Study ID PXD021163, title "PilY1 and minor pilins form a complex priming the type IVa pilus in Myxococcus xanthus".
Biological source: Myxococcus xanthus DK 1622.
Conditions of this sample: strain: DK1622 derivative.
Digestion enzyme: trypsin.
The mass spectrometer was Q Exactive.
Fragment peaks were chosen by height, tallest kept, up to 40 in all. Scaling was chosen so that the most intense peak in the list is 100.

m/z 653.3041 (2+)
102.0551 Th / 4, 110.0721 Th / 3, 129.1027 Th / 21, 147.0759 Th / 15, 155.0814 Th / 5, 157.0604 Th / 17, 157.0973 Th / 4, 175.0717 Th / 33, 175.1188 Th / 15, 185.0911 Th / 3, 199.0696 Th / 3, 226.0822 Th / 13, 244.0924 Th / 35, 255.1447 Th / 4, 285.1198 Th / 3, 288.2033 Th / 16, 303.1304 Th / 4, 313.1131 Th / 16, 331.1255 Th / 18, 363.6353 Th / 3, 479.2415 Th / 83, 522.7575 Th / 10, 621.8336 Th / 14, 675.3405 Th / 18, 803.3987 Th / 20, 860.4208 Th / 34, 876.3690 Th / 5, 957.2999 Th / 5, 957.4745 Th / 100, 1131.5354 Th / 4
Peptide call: SSSSPGGAGSNELR, probability 0.99
Modified residues: none | Explained intensity: 82% | Cleavages seen: 8 of 13 | From protein: Rhs element Vgr family protein (MXAN_4800, Q1D312) | Species: Myxococcus xanthus
Ion assignments: 175.1188 -> y1+, 288.2033 -> y2+, 675.3405 -> y6+, 803.3987 -> y8+, 860.4208 -> y9+, 957.4745 -> y10+, 479.2415 -> y10++, 522.7575 -> y11++, 1131.5354 -> y12+, 175.0717 -> b2+, 157.0604 -> b2-H2O+, 244.0924 -> b3-H2O+, 331.1255 -> b4-H2O+, 147.0759 -> a2+, 155.0814 -> internal PG, 157.0973 -> internal SP-CO, 185.0911 -> internal SP, 102.0551 -> imm(E)